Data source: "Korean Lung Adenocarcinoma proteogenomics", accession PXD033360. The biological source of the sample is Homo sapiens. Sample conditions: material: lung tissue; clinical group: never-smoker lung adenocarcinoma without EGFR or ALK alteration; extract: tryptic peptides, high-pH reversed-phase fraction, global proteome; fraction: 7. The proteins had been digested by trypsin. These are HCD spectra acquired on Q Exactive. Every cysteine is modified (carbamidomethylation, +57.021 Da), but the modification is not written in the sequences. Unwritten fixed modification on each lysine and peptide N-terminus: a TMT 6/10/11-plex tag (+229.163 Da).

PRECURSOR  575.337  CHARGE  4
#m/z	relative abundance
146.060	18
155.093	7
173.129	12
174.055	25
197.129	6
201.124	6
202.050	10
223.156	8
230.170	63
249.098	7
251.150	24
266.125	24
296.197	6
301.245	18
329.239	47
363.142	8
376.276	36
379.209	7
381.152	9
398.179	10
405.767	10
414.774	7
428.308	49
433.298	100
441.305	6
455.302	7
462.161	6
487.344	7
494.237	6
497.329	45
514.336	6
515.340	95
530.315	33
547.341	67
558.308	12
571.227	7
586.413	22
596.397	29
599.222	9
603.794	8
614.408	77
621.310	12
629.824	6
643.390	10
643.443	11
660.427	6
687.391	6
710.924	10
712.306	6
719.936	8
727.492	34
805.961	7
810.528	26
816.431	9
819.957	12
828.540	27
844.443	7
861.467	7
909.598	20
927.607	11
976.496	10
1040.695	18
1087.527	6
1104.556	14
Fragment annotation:
| m/z | ion |
|---|---|
| 173.13 | int TV-CO |
| 201.12 | int TV |
| 223.16 | int LH-CO |
| 230.17 | tag ion |
| 251.15 | int LH |
| 266.13 | int HQ |
| 301.25 | a1 |
| 329.24 | b1 |
| 376.28 | y1 |
| 379.21 | int LHQ |
| 381.15 | int HQD |
| 428.31 | b2 |
| 433.30 | y2 |
| 462.16 | int QDW(diox) |
| 487.34 | a3 |
| 494.24 | int LHQD |
| 497.33 | b3-H2O |
| 515.34 | b3 |
| 530.32 | y3-NH3 |
| 547.34 | y3 |
| 586.41 | a4 |
| 596.40 | b4-H2O |
| 599.22 | int HQDW(diox) |
| 614.41 | b4 |
| 621.31 | y8-NH3^2 |
| 629.82 | y8^2 |
| 660.43 | y4 |
| 710.92 | b11^2 |
| 727.49 | b5 |
| 810.53 | b6-H2O |
| 819.96 | b12^2 |
| 828.54 | b6 |
| 861.47 | y5-NH3 |
| 909.60 | b7-H2O |
| 927.61 | b7 |
| 976.50 | y6-NH3 |
| 1040.70 | b8 |
| 1104.56 | y7-NH3 |
Call: VVSVLTVLHQDW(diox)LNGK
Probability correct: 90%
Not ruled out: none
Formula: C99[13C]8H174N24[15N]2O29
Monoisotopic mass: 2297.3149 Da
Matched intensity: 81%
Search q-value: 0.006
Measured neutral mass: 2297.319 Da